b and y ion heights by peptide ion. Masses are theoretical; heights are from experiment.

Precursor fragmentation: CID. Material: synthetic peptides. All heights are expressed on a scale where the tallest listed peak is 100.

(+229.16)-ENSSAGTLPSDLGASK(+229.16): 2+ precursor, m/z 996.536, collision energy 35
359.213   7 <b(1)>, 376.276   10 <y(1)>, 463.308   14 <y(2)>, 473.256   7 <b(2)>, 534.345   7 <y(3)>, 560.288   7 <b(3)>, 591.366   18 <y(4)>, 647.320   16 <b(4)>,
704.450   100 <y(5)>, 718.357   20 <b(5)>, 775.378   12 <b(6)>, 819.477   9 <y(6)>, 876.426   46 <b(7)>, 906.509   6 <y(7)>, 989.510   5 <b(8)>, 1003.562   60 <y(8)>,
1086.563   1 <b(9)>, 1116.646   23 <y(9)>, 1173.595   4 <b(10)>, 1217.694   8 <y(10)>, 1274.715   23 <y(11)>, 1288.622   71 <b(11)>, 1345.752   12 <y(12)>, 1401.706   9 <b(12)>,
1432.785   8 <y(13)>, 1458.727   5 <b(13)>, 1519.817   6 <y(14)>, 1529.765   8 <b(14)>, 1616.797   5 <b(15)>, 1633.859   8 <y(15)>

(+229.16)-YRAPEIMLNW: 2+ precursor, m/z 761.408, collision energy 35
319.140   4 <y(2)>, 393.234   1 <b(1)>, 423.737   7 <b(5)++>, 432.224   1 <y(3)>, 480.279   3 <b(6)++>, 545.799   10 <b(7)++>, 549.335   3 <b(2)>, 602.341   26 <b(8)++>,
620.372   3 <b(3)>, 659.363   100 <b(9)++>, 676.349   2 <y(5)>, 717.424   1 <b(4)>, 846.467   6 <b(5)>, 902.444   1 <y(7)>, 959.551   6 <b(6)>, 1090.592   10 <b(7)>,
1129.582   1 <y(9)>, 1203.676   12 <b(8)>, 1317.719   3 <b(9)>

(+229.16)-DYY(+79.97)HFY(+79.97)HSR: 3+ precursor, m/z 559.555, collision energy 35
175.119   12 <y(1)>, 200.109   2 <y(3)++>, 262.151   14 <y(2)>, 321.623   4 <y(4)++>, 345.197   32 <b(1)>, 395.158   38 <y(5)++>, 399.210   30 <y(3)>, 444.678   100 <b(4)++>,
463.687   41 <y(6)++>, 508.260   17 <b(2)>, 518.212   64 <b(5)++>, 585.202   6 <y(7)++>, 639.727   47 <b(6)++>, 642.240   66 <y(4)>, 666.734   32 <y(8)++>, 708.257   30 <b(7)++>,
751.290   51 <b(3)>, 789.308   73 <y(5)>, 888.349   39 <b(4)>, 926.367   3 <y(6)>, 1035.417   2 <b(5)>, 1278.447   2 <b(6)>

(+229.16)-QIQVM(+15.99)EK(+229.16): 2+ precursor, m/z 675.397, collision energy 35
358.229   100 <b(1)>, 376.276   50 <y(1)>, 471.313   50 <b(2)>, 599.371   100 <b(3)>, 698.440   50 <b(4)>, 992.565   50 <y(6)>

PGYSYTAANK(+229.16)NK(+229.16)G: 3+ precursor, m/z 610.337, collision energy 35
318.145   11 <b(3)>, 405.177   7 <b(4)>, 433.297   7 <y(2)>, 452.803   16 <y(4)++>, 509.824   21 <y(5)++>, 545.343   56 <y(6)++>, 547.340   23 <y(3)>, 568.240   12 <b(5)>,
580.861   79 <y(7)++>, 631.385   100 <y(8)++>, 641.835   16 <b(10)++>, 669.288   3 <b(6)>, 698.857   2 <b(11)++>, 712.917   63 <y(9)++>, 740.325   5 <b(7)>, 756.433   89 <y(10)++>,
811.362   4 <b(8)>, 837.964   56 <y(11)++>, 866.475   45 <y(12)++>, 877.486   2 <b(12)++>, 925.405   2 <b(9)>

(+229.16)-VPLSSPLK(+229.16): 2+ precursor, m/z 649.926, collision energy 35
329.239   42 <b(1)>, 376.276   5 <y(1)>, 485.810   4 <y(7)++>, 539.375   3 <b(3)>, 586.413   14 <y(3)>, 626.407   5 <b(4)>, 673.445   6 <y(4)>, 713.440   5 <b(5)>,
760.477   8 <y(5)>, 873.561   1 <y(6)>, 923.576   2 <b(7)>, 970.613   100 <y(7)>

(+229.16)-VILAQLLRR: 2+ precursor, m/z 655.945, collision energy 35
329.239   16 <b(1)>, 331.220   1 <y(2)>, 343.227   1 <y(5)++>, 435.288   1 <y(7)++>, 442.323   14 <b(2)>, 444.304   3 <y(3)>, 491.830   3 <y(8)++>, 555.407   16 <b(3)>,
557.388   3 <y(4)>, 568.889   35 <b(8)++>, 626.444   53 <b(4)>, 685.447   3 <y(5)>, 754.502   14 <b(5)>, 756.484   5 <y(6)>, 867.586   16 <b(6)>, 869.568   6 <y(7)>,
980.671   18 <b(7)>, 982.652   10 <y(8)>, 1136.772   100 <b(8)>

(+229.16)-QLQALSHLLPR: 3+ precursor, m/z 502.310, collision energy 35
175.119   12 <y(1)>, 272.172   32 <y(2)>, 318.203   67 <y(5)++>, 358.229   17 <b(1)>, 361.719   41 <y(6)++>, 385.256   86 <y(3)>, 418.261   17 <y(7)++>, 453.780   12 <y(8)++>,
471.313   27 <b(2)>, 498.340   23 <y(4)>, 560.837   67 <b(8)++>, 574.351   2 <y(10)++>, 599.371   44 <b(3)>, 617.379   32 <b(9)++>, 635.399   67 <y(5)>, 665.906   2 <b(10)++>,
670.409   100 <b(4)>, 722.431   91 <y(6)>, 783.493   53 <b(5)>, 835.515   14 <y(7)>, 870.525   50 <b(6)>, 906.552   10 <y(8)>, 1007.584   1 <b(7)>

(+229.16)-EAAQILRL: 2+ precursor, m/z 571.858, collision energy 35
359.213   27 <b(1)>, 430.250   13 <b(2)>, 501.287   20 <b(3)>, 506.311   100 <b(7)++>, 514.371   47 <y(4)>, 629.346   67 <b(4)>, 713.467   13 <y(6)>, 742.430   67 <b(5)>,
784.504   33 <y(7)>, 855.514   33 <b(6)>

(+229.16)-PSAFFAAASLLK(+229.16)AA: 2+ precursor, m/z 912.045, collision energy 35
414.255   8 <b(2)>, 485.292   14 <b(3)>, 518.350   11 <y(3)>, 596.369   1 <y(10)++>, 631.434   10 <y(4)>, 632.361   20 <b(4)>, 669.903   3 <y(11)++>, 705.421   2 <y(12)++>,
744.518   6 <y(5)>, 748.937   7 <y(13)++>, 779.429   20 <b(5)>, 831.550   89 <y(6)>, 850.466   20 <b(6)>, 867.521   100 <b(13)++>, 902.587   20 <y(7)>, 921.503   8 <b(7)>,
973.624   14 <y(8)>, 992.540   10 <b(8)>, 1044.661   20 <y(9)>, 1079.572   8 <b(9)>, 1191.730   23 <y(10)>, 1192.656   13 <b(10)>, 1305.740   12 <b(11)>, 1338.798   13 <y(11)>,
1409.835   5 <y(12)>

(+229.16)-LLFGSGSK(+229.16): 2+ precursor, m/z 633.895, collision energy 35
343.254   64 <b(1)>, 376.276   11 <y(1)>, 456.338   68 <b(2)>, 463.308   8 <y(2)>, 520.329   21 <y(3)>, 603.407   47 <b(3)>, 607.361   22 <y(4)>, 660.428   14 <b(4)>,
664.383   78 <y(5)>, 747.460   12 <b(5)>, 804.482   6 <b(6)>, 811.451   100 <y(6)>, 891.514   7 <b(7)>, 924.535   78 <y(7)>